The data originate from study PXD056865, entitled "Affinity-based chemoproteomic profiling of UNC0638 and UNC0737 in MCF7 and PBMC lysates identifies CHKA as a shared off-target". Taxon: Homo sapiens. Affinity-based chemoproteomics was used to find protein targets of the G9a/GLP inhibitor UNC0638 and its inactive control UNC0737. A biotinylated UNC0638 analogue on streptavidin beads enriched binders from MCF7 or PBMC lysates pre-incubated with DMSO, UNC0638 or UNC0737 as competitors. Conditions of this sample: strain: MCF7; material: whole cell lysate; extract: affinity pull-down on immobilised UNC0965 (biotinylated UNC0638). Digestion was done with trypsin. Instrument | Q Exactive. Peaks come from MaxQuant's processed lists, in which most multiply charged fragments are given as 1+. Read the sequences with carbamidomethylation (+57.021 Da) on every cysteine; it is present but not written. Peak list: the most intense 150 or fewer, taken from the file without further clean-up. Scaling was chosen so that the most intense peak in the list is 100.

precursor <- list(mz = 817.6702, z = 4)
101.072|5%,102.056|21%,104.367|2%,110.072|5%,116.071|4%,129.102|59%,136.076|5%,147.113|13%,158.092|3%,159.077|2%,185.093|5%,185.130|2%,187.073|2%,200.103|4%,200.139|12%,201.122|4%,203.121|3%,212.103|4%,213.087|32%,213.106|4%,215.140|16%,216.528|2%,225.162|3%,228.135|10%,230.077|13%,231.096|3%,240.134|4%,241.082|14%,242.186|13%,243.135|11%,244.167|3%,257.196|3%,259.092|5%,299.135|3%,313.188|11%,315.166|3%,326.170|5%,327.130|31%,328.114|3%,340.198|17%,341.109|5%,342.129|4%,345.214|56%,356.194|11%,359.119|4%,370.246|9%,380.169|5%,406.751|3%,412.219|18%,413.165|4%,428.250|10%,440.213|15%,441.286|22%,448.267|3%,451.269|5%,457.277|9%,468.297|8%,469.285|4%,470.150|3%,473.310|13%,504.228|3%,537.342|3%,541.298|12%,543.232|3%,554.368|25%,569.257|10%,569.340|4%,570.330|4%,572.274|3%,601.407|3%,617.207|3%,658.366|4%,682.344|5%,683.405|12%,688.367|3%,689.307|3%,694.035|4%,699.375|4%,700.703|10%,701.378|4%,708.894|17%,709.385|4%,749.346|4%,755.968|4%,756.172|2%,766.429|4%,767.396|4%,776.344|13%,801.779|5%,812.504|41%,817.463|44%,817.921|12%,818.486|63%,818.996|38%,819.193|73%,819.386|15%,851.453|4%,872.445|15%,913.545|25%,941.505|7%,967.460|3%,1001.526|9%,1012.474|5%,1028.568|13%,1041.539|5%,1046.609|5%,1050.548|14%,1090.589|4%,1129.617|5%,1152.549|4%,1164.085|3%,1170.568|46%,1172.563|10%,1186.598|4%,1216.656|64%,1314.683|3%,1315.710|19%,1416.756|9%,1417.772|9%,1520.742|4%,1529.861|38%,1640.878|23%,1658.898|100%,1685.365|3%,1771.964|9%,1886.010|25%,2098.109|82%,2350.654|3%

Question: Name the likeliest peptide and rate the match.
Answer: LKQAIEEEGGDPDNIELTVSTDTPNKKPTK (prob. 99%)

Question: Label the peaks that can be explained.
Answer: 147.11 is y1, 345.21 is y3, 473.31 is y4, 601.41 is y5, 812.50 is y7, 406.75 is y7²⁺, 913.55 is y8, 457.28 is y8²⁺, 1028.57 is y9, 1129.62 is y10, 1216.66 is y11, 1315.71 is y12, 658.37 is y12²⁺, 1416.76 is y13, 708.89 is y13²⁺, 1529.86 is y14, 1658.90 is y15, 1771.96 is y16, 1886.01 is y17, 2098.11 is y19, 1164.09 is y22²⁺, 242.19 is b2, 370.25 is b3, 441.29 is b4, 554.37 is b5, 683.41 is b6, 941.51 is b8, 1170.57 is b11, 129.10 is y1-H2O, 116.07 is y2-NH3²⁺, 448.27 is y8-H2O²⁺, 1640.88 is y15-H2O, 225.16 is b2-NH3, 537.34 is b5-NH3, 1152.55 is b11-H2O, 159.08 is EG-CO internal, 185.09 is DP-CO internal, 185.13 is AI internal, 187.07 is EG internal, 200.10 is QA internal, 200.14 is NI-CO internal, 201.12 is TV internal, 212.10 is PN internal, 213.09 is DP internal, 215.14 is LT internal, 228.14 is NI internal, 230.08 is DN internal, 231.10 is EE-CO internal, 241.08 is EE-H2O internal, 243.14 is IE internal, 257.20 is KK internal, 259.09 is EE internal, 313.19 is QAI internal, 327.13 is PDN internal, 328.11 is DPD internal, 340.20 is PNK internal, 359.12 is EGGD internal, 440.21 is PDNI internal, 468.30 is PNKK internal, 569.26 is PDNIE internal, 682.34 is PDNIEL internal, 101.07 is Q immonium, 102.06 is E immonium

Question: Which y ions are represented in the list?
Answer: y1, y3, y4, y5, y7, y8, y9, y10, y11, y12, y13, y14, y15, y16, y17, y19 and y22.

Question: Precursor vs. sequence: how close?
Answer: Since the calculated m/z is 817.6702, the error works out to 0.0 ppm.

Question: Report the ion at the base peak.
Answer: m/z 1658.898: y15, the last 15 residues (ELTVSTDTPNKKPTK), charge 1+.

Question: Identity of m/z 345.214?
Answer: The annotation at m/z 345.214 is y3, which stands for the last 3 residues (PTK), charge 1+.